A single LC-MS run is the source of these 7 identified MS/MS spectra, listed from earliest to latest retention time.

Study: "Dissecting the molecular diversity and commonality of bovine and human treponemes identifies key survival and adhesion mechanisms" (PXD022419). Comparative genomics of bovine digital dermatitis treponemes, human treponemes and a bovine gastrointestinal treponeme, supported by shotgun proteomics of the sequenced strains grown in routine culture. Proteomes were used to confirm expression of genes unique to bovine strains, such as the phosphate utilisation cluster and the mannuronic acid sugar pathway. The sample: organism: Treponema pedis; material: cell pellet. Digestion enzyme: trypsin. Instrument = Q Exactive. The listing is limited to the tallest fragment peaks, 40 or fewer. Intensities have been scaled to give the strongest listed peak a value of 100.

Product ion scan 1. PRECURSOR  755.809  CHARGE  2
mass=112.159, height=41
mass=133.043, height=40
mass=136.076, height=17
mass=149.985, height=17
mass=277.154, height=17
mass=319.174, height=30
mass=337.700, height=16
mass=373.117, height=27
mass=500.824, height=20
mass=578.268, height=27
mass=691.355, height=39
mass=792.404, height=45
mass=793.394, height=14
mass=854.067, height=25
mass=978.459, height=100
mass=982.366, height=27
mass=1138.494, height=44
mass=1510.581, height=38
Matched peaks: y3 319.174 | y5 578.268 | y6 691.355 | y7 792.404 | y9 978.459 | y10 1138.494 | b3 373.117 | a1 133.043
Leading candidate: C[Carbamidomethyl]PDC[Carbamidomethyl]GETIC[Carbamidomethyl]VGSR, 0.99
Modified residues: carbamidomethylation on C1, carbamidomethylation on C4 and carbamidomethylation on C9
Cleavages seen: 6 of 12

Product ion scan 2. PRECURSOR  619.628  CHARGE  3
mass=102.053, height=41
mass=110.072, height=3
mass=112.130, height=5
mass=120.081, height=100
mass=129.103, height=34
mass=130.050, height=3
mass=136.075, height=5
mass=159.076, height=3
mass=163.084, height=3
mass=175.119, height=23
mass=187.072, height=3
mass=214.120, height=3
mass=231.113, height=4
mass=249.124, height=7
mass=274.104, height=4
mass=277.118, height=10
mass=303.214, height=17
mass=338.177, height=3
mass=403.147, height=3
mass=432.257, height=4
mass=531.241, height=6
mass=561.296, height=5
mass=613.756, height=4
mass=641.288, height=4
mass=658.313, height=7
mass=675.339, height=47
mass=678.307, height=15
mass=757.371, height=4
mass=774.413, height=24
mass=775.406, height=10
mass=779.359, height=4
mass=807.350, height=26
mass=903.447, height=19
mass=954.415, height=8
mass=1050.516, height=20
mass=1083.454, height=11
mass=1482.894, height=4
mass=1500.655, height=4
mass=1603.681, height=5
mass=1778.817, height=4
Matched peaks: y1 175.119 | y2 303.214 | y3 432.257 | y4 561.296 | y5 675.339 | y5^2+ 338.177 | y6 774.413 | y7 903.447 | y8 1050.516 | b5 531.241 | b6 678.307 | b7 807.350 | b8 954.415 | b9 1083.454 | y5-NH3 658.313 | y6-NH3 757.371 | a7 779.359 | int(GE-CO) 159.076 | int(GE) 187.072 | int(VN) 214.120 | int(EF-CO) 249.124 | int(SGE) 274.104 | int(EF) 277.118 | int(SGEE) 403.147 | Imm-E 102.053 | Imm-F 120.081
Leading candidate: KSGEEFEFEVNEEKR, 0.99
Modified residues: none
Cleavages seen: 10 of 14

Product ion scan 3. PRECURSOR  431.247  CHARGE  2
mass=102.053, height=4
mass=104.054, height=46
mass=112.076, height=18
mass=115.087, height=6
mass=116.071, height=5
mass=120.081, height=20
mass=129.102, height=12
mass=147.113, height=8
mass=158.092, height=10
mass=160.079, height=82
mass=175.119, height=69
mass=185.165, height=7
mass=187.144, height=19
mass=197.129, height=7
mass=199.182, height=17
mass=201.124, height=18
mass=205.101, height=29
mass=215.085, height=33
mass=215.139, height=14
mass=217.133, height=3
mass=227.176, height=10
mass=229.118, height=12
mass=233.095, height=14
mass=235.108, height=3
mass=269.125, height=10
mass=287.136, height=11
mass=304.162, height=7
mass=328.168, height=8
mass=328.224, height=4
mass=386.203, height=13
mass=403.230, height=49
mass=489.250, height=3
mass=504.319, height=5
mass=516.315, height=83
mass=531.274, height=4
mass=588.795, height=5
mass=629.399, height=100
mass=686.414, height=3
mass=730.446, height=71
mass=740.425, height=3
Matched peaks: y1 175.119 | y2 304.162 | y3 403.230 | y4 516.315 | y5 629.399 | y6 730.446 | b2 233.095 | y1-NH3 158.092 | y2-NH3 287.136 | y3-NH3 386.203 | b2-H2O 215.085 | b3-H2O 328.168 | a2 205.101 | int(TL-CO) 187.144 | int(TL-H2O) 197.129 | int(LI-CO) 199.182 | int(VE-CO) 201.124 | int(TL) 215.139 | int(LI) 227.176 | int(VE) 229.118 | int(TLI) 328.224 | Imm-E 102.053 | Imm-M 104.054
Leading candidate: MTLIVER, 0.99
Modified residues: none
Cleavages seen: 6 of 6

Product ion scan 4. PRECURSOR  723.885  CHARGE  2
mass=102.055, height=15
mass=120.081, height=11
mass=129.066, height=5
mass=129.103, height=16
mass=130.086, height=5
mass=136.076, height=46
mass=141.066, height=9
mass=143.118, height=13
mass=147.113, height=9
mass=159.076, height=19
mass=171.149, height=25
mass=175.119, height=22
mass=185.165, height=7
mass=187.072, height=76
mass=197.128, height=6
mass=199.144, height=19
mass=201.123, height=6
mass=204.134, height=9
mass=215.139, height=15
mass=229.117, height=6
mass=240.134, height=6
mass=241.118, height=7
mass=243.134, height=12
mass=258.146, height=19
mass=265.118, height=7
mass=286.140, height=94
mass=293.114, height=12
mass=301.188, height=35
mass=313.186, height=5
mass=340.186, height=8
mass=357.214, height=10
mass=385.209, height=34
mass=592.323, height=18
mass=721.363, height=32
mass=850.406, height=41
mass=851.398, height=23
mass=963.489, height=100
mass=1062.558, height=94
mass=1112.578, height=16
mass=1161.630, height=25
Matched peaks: y1 175.119 | y5 592.323 | y6 721.363 | y7 850.406 | y8 963.489 | y9 1062.558 | y10 1161.630 | b2 187.072 | b3 286.140 | b4 385.209 | a2 159.076 | a3 258.146 | a4 357.214 | int(VV-CO) 171.149 | int(VV) 199.144 | int(EV-CO) 201.123 | int(IE-CO) 215.139 | int(EV) 229.117 | int(IE) 243.134 | Imm-E 102.055 | Imm-F 120.081
Leading candidate: GEVVVIEENFGVR, 0.99
Modified residues: none
Cleavages seen: 8 of 12

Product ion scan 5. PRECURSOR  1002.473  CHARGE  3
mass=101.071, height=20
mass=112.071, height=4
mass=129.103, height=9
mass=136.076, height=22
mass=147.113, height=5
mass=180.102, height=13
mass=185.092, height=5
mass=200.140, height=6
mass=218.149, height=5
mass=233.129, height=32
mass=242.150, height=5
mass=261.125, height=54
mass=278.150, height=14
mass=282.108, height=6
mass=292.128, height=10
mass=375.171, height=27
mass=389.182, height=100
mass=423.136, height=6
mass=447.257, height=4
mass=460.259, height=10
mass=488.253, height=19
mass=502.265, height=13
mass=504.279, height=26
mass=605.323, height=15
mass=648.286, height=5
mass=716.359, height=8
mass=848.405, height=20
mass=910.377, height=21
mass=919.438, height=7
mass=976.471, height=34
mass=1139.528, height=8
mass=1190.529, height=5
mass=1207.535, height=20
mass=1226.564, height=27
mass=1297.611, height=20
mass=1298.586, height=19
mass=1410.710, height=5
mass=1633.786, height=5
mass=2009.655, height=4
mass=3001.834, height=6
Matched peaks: y1 147.113 | y2 218.149 | y4 447.257 | y5 504.279 | y6 605.323 | y8 848.405 | y9 919.438 | y10 976.471 | y11 1139.528 | y12 1226.564 | y13 1297.611 | y14 1410.710 | b2 261.125 | b3 375.171 | b4 488.253 | b5 648.286 | b7 910.377 | b10 1207.535 | y1-H2O 129.103 | y2-H2O 200.140 | y7-NH3 716.359 | b10-NH3 1190.529 | a2 233.129 | a4 460.259 | int(PS) 185.092 | int(QI) 242.150 | int(YQ) 292.128 | int(PYQ) 389.182 | int(C[Carbamidomethyl]FD) 423.136 | int(IPYQ) 502.265 | Imm-Q 101.071 | Imm-Y 136.076
Leading candidate: LM[Oxidation]NIC[Carbamidomethyl]FDPSIPYQIASYGADQTGTQAK, 0.99
Modified residues: oxidation on M2 and carbamidomethylation on C5
Cleavages seen: 18 of 26

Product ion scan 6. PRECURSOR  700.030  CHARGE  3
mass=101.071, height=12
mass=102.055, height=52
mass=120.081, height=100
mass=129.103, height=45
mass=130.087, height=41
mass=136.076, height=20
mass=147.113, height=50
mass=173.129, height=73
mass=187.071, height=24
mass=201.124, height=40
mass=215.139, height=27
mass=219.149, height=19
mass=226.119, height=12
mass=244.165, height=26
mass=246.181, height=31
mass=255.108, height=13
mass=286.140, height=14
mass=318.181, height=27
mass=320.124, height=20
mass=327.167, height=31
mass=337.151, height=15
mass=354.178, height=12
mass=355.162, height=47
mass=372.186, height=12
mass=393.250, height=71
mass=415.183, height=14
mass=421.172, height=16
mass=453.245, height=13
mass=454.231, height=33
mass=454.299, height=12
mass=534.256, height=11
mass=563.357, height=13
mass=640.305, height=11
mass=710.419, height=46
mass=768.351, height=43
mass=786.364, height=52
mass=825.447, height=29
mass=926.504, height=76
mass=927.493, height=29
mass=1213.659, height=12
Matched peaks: y1 147.113 | y2 246.181 | y3 393.250 | y5 563.357 | y6 710.419 | y7 825.447 | y8 926.504 | y11 1213.659 | b4 372.186 | b8 786.364 | y1-H2O 129.103 | y1-NH3 130.087 | b3-H2O 255.108 | b4-H2O 354.178 | b4-NH3 355.162 | b5-H2O 453.245 | b5-NH3 454.231 | b7-NH3 640.305 | b8-H2O 768.351 | a1 101.071 | int(SI-CO) 173.129 | int(EG) 187.071 | int(SI) 201.124 | int(IT) 215.139 | int(VEG) 286.140 | int(FGI) 318.181 | int(DFG) 320.124 | int(VEGE) 415.183 | int(TDFG) 421.172 | Imm-E 102.055 | Imm-F 120.081
Leading candidate: QGSVVEGEVSSITDFGIFVK, 0.99
Modified residues: none
Cleavages seen: 10 of 19

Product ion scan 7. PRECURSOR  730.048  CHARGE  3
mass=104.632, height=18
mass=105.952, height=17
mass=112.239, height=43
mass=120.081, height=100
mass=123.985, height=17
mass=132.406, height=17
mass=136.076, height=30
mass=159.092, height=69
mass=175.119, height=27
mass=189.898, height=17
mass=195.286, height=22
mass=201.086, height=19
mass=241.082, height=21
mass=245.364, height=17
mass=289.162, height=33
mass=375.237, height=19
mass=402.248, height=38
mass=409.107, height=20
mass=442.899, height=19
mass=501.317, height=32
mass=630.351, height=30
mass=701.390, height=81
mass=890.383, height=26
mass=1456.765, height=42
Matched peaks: y1 175.119 | y3 289.162 | y4 402.248 | y5 501.317 | y6 630.351 | y7 701.390 | b9 890.383 | int(AE) 201.086 | Imm-F 120.081
Leading candidate: GVGSQENFALIEELAEVLGGR, 0.90
Modified residues: none
Cleavages seen: 7 of 20